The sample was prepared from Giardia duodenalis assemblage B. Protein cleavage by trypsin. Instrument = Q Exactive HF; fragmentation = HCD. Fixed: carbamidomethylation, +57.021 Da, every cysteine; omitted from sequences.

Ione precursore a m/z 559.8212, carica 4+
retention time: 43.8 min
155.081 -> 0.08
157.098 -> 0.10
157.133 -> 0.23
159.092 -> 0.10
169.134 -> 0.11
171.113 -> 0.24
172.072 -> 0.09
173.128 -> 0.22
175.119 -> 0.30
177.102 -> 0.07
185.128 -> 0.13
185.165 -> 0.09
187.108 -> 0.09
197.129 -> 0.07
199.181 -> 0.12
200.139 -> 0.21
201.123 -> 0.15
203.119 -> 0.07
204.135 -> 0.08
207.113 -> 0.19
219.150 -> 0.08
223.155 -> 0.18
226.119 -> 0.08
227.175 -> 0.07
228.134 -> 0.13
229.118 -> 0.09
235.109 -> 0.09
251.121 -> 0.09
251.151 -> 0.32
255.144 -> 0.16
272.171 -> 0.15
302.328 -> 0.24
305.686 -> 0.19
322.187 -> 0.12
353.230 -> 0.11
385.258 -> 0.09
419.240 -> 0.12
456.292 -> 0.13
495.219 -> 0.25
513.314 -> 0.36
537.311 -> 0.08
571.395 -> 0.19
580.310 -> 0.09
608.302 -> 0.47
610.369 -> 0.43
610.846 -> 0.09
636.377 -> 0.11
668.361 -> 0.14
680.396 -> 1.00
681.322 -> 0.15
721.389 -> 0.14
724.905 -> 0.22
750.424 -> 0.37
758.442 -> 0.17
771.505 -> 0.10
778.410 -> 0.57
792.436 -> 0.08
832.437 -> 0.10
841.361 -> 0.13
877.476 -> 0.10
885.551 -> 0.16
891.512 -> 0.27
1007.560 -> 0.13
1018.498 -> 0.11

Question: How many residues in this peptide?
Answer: It has 21 residues.

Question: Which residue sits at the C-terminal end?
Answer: The residue is arginine (R).

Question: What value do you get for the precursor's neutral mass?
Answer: The expression (m/z − 1.00728) × 4 evaluates to 2235.256 Da.

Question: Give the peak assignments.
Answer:
- internal-PG, 155.081
- internal-GV, 157.098
- internal-AL-CO, 157.133
- internal-VP-CO, 169.134
- internal-LG, 171.113
- y1, 175.119
- internal-AL, 185.128
- internal-SV, 187.108
- internal-VP, 197.129
- internal-LL-CO, 199.181
- internal-DL-CO, 201.123
- a2, 223.155
- internal-PGA, 226.119
- internal-LL, 227.175
- internal-DL, 229.118
- b2, 251.151
- y2-NH3, 255.144
- y2, 272.171
- y6^2+, 305.686
- internal-PVR, 353.230
- y3, 385.258
- y4, 456.292
- b4, 495.219
- y5, 513.314
- internal-PVRPS, 537.311
- a5, 580.310
- b5, 608.302
- y6, 610.369
- y13^2+, 680.396
- b6, 721.389
- y15^2+, 758.442
- b7, 778.410
- b8, 877.476
- y10, 1007.560

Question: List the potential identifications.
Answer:
  HLEDLLGVPVRPSVNPGALPR [99%]

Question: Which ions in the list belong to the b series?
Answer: b2, b4, b5, b6, b7 and b8.

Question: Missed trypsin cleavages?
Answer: No missed sites.

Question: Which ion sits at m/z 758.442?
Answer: The identity of the m/z 758.442 peak is y15^2+: the last 15 residues (GVPVRPSVNPGALPR), charge 2+.

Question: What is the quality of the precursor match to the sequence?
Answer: Calculated m/z 559.8195 implies an error of +3.1 ppm.